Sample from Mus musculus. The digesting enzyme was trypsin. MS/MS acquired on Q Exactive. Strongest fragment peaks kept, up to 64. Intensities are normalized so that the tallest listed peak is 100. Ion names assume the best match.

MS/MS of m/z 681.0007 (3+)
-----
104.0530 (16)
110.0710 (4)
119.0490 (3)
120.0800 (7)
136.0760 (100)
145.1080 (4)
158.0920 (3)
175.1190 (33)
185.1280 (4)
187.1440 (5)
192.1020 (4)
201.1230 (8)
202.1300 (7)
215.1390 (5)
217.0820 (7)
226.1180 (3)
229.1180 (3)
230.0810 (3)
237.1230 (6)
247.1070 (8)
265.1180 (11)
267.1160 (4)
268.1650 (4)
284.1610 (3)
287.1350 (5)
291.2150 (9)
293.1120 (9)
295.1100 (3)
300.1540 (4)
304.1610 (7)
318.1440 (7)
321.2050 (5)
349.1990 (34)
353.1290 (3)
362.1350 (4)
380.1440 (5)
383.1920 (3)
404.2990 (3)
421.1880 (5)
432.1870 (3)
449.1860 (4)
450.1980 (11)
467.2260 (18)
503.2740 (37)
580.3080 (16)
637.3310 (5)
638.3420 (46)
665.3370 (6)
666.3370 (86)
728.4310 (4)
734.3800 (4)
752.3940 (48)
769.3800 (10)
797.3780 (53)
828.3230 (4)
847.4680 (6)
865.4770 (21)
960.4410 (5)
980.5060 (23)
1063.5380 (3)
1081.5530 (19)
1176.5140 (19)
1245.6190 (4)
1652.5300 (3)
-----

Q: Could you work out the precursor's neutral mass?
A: It is 2039.980 Da, since (m/z − 1.00728) × 3 gives that value.

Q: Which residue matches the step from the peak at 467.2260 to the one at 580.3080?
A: Gap 113.0820: leucine or isoleucine (L/I), residue mass 113.0841.

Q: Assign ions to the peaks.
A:
104.0530	immonium M
120.0800	immonium F
136.0760	immonium Y
145.1080	whole tag
158.0920	y1-NH3
175.1190	y1
185.1280	internal LA
187.1440	internal TI-CO
201.1230	internal DL-CO
202.1300	b1
215.1390	internal TI
217.0820	internal TD
229.1180	internal DL
237.1230	internal YT-CO
247.1070	internal YT-H2O
265.1180	internal YT
267.1160	internal YM-CO
287.1350	y2-NH3
293.1120	internal YE
295.1100	internal YM
300.1540	internal DLA
304.1610	y2
318.1440	internal PGY
321.2050	a2
349.1990	b2
362.1350	internal YTD-H2O
380.1440	internal YTD
449.1860	internal PGYM
450.1980	y3-NH3
467.2260	y3
503.2740	b4
580.3080	y4
638.3420	a5
666.3370	b5
734.3800	y6-H2O
752.3940	y6
769.3800	a6
797.3780	b6
847.4680	y7-H2O
865.4770	y7
960.4410	b7
980.5060	y8
1063.5380	y9-H2O
1081.5530	y9
1176.5140	b9

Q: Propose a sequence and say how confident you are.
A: [iTRAQ4plex]-GFPGYMYTDLATIYER 0.99

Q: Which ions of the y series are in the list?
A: y1, y2, y3, y4, y6, y7, y8 and y9.

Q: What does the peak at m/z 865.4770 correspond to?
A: The ion at m/z 865.4770 is y7, corresponding to the last 7 residues (LATIYER), charge 1+.